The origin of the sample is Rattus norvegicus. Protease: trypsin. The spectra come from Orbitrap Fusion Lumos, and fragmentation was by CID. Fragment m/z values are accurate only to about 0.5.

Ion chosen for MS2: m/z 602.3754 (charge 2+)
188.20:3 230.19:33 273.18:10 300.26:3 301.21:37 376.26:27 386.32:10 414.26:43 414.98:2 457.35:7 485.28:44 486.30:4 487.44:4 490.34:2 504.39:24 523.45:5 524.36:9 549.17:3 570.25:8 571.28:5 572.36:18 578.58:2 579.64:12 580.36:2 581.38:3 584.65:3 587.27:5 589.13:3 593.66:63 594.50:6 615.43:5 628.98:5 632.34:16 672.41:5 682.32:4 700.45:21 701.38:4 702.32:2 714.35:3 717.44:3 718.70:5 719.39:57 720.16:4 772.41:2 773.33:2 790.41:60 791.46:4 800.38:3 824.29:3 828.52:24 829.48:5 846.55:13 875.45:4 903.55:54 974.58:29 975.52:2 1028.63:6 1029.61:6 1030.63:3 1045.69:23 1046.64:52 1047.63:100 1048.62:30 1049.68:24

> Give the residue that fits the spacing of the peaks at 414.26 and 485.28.
The residue matching the gap of 71.02 is alanine (A), residue mass 71.04.

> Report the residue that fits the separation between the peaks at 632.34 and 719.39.
Peak-to-peak difference 87.05; matches serine (S), residue mass 87.03.

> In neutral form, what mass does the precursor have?
It is 1202.736 Da, since (m/z − 1.00728) × 2 gives that value.

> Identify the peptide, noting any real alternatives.
#1 [TMT6plex]-ALASQQK[TMT6plex] [99%]

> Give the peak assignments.
593.66 is prec-H2O++, 790.41 is y5, 719.39 is y4, 903.55 is y6, 485.28 is b3, 414.26 is b2, 301.21 is b1, 376.26 is y1, 504.39 is y2, 828.52 is b6, 700.45 is b5, 572.36 is b4, 632.34 is y3, 273.18 is a1, 386.32 is a2, 457.35 is a3, 615.43 is y3-NH3, 829.48 is b6 isotope, 672.41 is a5, 682.32 is b5-H2O, 791.46 is y5 isotope, 772.41 is y5-H2O

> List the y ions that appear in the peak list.
y1, y2, y3, y4, y5 and y6.